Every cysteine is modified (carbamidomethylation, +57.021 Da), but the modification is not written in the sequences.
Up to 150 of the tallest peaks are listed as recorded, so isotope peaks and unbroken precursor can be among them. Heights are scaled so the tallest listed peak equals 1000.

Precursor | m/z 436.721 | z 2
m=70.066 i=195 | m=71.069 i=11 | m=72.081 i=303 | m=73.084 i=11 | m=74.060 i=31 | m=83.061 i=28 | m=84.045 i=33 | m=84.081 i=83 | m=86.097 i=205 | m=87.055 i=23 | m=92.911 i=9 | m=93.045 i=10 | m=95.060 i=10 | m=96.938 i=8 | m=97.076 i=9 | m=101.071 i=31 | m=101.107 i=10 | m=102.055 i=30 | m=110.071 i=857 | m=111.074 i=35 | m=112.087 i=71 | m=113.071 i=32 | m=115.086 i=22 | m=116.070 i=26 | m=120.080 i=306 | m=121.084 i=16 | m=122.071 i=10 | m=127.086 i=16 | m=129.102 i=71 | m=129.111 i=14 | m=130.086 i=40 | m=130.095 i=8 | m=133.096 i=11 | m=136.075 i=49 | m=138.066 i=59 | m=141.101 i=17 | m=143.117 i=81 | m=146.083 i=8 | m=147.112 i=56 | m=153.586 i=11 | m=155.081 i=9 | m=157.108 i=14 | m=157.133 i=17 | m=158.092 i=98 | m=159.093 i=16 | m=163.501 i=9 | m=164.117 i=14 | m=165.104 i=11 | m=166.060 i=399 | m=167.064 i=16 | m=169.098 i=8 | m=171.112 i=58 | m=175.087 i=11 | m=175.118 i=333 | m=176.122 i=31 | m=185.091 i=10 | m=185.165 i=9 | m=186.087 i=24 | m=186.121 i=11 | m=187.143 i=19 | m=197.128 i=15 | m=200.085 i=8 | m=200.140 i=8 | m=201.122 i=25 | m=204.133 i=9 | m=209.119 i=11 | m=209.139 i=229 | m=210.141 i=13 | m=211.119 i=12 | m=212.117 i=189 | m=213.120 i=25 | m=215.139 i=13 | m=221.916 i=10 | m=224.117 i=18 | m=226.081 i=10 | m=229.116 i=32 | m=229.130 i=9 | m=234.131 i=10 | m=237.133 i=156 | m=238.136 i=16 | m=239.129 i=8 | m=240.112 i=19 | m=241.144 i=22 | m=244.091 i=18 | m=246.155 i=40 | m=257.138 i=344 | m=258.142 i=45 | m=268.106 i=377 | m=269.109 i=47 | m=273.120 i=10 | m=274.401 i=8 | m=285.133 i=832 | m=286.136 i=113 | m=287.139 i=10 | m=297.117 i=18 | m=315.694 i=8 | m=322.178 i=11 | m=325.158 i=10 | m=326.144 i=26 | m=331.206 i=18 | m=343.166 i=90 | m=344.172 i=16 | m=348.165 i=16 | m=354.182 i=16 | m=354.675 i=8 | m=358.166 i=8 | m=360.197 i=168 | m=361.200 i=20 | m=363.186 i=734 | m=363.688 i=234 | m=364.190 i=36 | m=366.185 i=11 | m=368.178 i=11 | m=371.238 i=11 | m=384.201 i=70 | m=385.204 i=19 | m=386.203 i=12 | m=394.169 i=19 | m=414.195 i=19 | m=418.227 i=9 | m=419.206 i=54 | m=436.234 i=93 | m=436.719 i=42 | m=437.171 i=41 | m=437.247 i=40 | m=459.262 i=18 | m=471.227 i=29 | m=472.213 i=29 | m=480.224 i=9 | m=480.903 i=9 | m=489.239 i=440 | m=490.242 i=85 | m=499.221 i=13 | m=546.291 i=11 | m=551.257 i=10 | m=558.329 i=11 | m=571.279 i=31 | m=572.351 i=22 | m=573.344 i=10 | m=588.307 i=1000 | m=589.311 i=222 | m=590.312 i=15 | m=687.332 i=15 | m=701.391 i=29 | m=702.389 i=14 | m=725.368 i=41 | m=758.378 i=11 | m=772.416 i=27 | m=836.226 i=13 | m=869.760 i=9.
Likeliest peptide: FHVENAR (high, 99%)
Mods: none; Elemental formula: C38H57N13O11; Species: Nitrospira moscoviensis; Precursor neutral mass: 871.427 Da; Termini: one end was not made by the enzyme
Ion assignments:
  175.118 y1
  246.155 y2
  360.197 y3
  489.239 y4
  588.307 y5
  725.368 y6
  363.186 y6(2+)
  285.133 b2
  384.201 b3
  157.108 y1-18
  158.092 y1-17
  229.130 y2-17
  471.227 y4-18
  472.213 y4-17
  571.279 y5-17
  354.182 y6-18(2+)
  354.675 y6-17(2+)
  257.138 a2
  436.719 precursor(2+)
  186.087 int(NA)
  201.122 int(VE-28)
  209.139 int(HV-28)
  226.081 int(EN-18)
  229.116 int(VE)
  237.133 int(HV)
  244.091 int(EN)
  414.195 int(VENA)
  72.081 immonium V
  84.045 immonium E-18
  87.055 immonium N
  102.055 immonium E
  110.071 immonium H
  112.087 immonium R-17
  120.080 immonium F
  129.111 immonium R
  73.084 immonium V+i
  111.074 immonium H+i
  121.084 immonium F+i
  159.093 y1-17+i
  176.122 y1+i
  210.141 int(HV-28)+i
  238.136 int(HV)+i
  258.142 a2+i
  286.136 b2+i
  287.139 b2+2i
  361.200 y3+i
  363.688 y6(2+)+i
  364.190 y6(2+)+2i
  385.204 b3+i
  490.242 y4+i
  589.311 y5+i
  590.312 y5+2i

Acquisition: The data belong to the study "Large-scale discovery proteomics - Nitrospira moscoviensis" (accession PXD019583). Taxon: Nitrospira moscoviensis. Conditions of this sample: run type: fraction series; strain: M-1; genome: NZ_CP011801.1; material: cells; medium: NOB mineral salts medium with nitrite; setting: membrane bioreactor, steady state; extract: soluble protein fraction, high pH reversed-phase fractionated; fraction: high pH fraction 3. Protease: trypsin. The mass spectrometer was Q Exactive.